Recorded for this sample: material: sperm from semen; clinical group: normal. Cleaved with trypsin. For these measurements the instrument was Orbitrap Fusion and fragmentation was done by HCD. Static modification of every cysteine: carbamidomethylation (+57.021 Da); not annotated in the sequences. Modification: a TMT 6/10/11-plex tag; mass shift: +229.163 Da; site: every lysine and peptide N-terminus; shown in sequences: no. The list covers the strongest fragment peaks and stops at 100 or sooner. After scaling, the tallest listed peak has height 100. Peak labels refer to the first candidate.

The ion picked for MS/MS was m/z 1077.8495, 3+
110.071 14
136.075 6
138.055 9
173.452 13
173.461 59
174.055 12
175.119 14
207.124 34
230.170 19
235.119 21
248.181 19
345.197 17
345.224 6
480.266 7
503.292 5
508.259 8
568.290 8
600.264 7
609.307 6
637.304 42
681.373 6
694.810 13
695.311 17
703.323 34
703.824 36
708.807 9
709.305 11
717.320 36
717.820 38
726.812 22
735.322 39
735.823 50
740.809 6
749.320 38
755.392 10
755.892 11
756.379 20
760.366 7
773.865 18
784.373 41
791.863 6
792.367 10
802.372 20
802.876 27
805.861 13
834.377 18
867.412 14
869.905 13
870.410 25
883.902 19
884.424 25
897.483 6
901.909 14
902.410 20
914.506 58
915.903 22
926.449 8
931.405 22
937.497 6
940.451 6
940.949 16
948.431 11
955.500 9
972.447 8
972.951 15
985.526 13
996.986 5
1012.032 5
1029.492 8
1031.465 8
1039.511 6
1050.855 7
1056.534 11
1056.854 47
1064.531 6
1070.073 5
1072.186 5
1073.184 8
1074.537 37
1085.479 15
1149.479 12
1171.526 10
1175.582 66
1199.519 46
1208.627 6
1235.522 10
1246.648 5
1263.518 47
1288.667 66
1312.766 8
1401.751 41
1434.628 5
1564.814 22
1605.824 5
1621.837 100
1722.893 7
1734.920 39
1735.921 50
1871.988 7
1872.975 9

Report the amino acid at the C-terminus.
R, that is, arginine.

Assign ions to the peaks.
H immonium = 110.071; Y immonium = 136.075; y1 = 175.119; int(PH-CO) = 207.124; whole tag = 230.170; int(PH) = 235.119; b1 = 345.197; y3 = 345.224; a2 = 480.266; y5 = 503.292; b2 = 508.259; int(PHLGY) = 568.290; a3 = 609.307; b3 = 637.304; int(PHLGYI) = 681.373; b9-NH3^2 = 740.809; b9^2 = 749.320; a4 = 756.379; b4 = 784.373; b10^2 = 805.861; b11^2 = 834.377; b5-CH4SO = 867.412; y9-NH3 = 897.483; y9 = 914.506; b12^2 = 915.903; b5 = 931.405; b13^2 = 972.447; b13^2 13C = 972.951; y10-H2O = 1056.534; precursor-NH3^3 = 1072.186; y10 = 1074.537; b6-CH4SO = 1085.479; b6 = 1149.479; y11 = 1175.582; b7-CH4SO = 1199.519; a7 = 1235.522; b7 = 1263.518; y12 = 1288.667; y13 = 1401.751; y14 = 1564.814; y15 = 1621.837; y16 = 1734.920; y16 13C = 1735.921; y17 = 1871.988

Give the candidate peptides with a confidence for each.
DYEFM(+15.99)W(+31.99)NPHLGYILTCPSNLGTGLR
Match probability: 0.90

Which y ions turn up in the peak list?
y1, y3, y5, y9, y10, y11, y12, y13, y14, y15, y16 and y17.